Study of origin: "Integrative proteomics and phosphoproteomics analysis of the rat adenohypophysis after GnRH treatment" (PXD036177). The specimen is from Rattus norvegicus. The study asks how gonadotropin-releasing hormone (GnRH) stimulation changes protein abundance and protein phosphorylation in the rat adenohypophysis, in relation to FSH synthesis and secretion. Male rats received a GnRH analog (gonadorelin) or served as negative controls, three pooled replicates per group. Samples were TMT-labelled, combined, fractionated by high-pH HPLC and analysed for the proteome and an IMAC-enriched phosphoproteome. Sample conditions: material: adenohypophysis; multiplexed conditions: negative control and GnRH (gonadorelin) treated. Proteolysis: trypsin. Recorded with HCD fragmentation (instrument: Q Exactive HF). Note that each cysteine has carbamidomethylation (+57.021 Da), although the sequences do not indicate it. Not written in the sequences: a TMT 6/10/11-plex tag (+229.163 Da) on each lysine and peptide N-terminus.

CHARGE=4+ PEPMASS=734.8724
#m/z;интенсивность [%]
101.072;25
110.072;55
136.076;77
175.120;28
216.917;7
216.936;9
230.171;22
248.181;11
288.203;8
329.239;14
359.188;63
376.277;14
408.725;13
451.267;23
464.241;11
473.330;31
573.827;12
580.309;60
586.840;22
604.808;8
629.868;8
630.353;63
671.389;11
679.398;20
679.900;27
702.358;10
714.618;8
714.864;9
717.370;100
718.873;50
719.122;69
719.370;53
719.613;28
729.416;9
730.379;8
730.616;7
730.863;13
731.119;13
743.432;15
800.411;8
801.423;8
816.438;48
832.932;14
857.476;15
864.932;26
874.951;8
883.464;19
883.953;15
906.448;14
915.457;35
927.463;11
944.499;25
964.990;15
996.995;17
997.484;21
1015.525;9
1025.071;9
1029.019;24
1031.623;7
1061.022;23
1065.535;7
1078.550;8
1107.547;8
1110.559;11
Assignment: VWDLNM[Oxidation]ENRPVETYQVHEYLR 0.99
Molecular formula: C128[13C]4H199N34[15N]O39S
Bonds covered: 16 of 20
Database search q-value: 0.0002
Organism: Rattus norvegicus
Neutral mass: 2935.460 Da
Order not shown by the fragments: W2-D3, M6-R9
Peak assignments: 175.120 = y1; 288.203 = y2; 451.267 = y3; 580.309 = y4; 717.370 = y5; 359.188 = y5 2+; 816.438 = y6; 408.725 = y6 2+; 944.499 = y7; 1107.547 = y8; 604.808 = y9 2+; 718.873 = y11 2+; 329.239 = b1; 630.353 = b3; 743.432 = b4; 857.476 = b5; 702.358 = b9 2+; 800.411 = b11 2+; 864.932 = b12 2+; 915.457 = b13 2+; 996.995 = b14 2+; 1061.022 = b15 2+; 1110.559 = b16 2+; 927.463 = y7-NH3; 464.241 = y7-NH3 2+; 906.448 = b13-H2O 2+; 730.379 = prec-H2O 4+; 730.616 = prec-NH3 4+; 101.072 = imm(Q); 110.072 = imm(H); 136.076 = imm(Y); 230.171 = tag ion; 719.370 = y11 2+ 13C; 730.863 = prec-NH3 4+ 13C; 731.119 = prec-NH3 4+ 13C2